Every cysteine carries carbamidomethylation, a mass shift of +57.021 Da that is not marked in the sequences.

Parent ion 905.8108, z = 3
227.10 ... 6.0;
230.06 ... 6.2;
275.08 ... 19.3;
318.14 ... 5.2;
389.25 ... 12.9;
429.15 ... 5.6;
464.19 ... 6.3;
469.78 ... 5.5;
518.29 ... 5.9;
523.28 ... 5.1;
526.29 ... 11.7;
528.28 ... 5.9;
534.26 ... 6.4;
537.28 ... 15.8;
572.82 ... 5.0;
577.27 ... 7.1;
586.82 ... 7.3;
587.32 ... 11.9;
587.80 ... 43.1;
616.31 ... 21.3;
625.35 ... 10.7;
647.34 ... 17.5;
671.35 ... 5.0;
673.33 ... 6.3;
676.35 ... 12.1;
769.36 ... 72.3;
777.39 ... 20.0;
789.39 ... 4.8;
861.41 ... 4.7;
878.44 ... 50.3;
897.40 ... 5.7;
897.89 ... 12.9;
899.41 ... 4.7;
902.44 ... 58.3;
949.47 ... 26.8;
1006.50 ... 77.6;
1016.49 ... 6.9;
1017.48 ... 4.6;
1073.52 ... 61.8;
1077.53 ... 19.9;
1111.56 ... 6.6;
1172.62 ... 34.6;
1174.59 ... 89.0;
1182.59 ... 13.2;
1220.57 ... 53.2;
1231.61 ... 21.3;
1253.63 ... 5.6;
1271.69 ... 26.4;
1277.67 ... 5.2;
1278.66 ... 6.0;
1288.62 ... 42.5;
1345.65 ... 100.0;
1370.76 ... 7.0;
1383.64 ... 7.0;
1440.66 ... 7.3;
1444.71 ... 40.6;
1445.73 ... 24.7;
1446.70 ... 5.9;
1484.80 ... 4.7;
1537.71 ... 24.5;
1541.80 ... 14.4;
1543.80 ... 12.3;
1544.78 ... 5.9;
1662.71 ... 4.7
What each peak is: y14+ (1345.65) | y11+ (1174.59) | y9+ (1006.50) | y7+ (878.44) | y11++ (587.80) | y13+ (1288.62) | y15+ (1444.71) | b10+ (1172.62) | y8+ (949.47) | b11+ (1271.69) | y12+ (1231.61) | y12++ (616.31) | y6+ (777.39) | y10+ (1077.53) | b5+ (647.34) | b9++ (537.28) | b15+ (1541.80) | y3+ (389.25) | y16+ (1543.80) | int. PETVV (526.29) | int. PETVVV (625.35) | b10++ (586.82) | b12+ (1370.76) | int. KQNY (534.26) | y14++ (673.33) | int. PE (227.10) | y4+ (518.29) | b9-H2O++ (528.28) | b14+ (1484.80) | y7-NH3+ (861.41)
Putative peptide: LKQNYPETVVVVGGGPAGATCVETLR
Reliability: secure, 99%
Calculated mass: 2714.4062 Da
Error: +1.6 ppm
Matched intensity: 61%
Cleavages seen: 15 of 25
Protein: Rieske domain-containing protein (100122812, A0A7M7QYC1)
Residues whose order the peaks leave open: L1-Y5, P6-V9, C21-V22, T24-R26

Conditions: The analysed material came from Nasonia vitripennis. The digesting enzyme was trypsin. Note that the instrument was Q Exactive HF.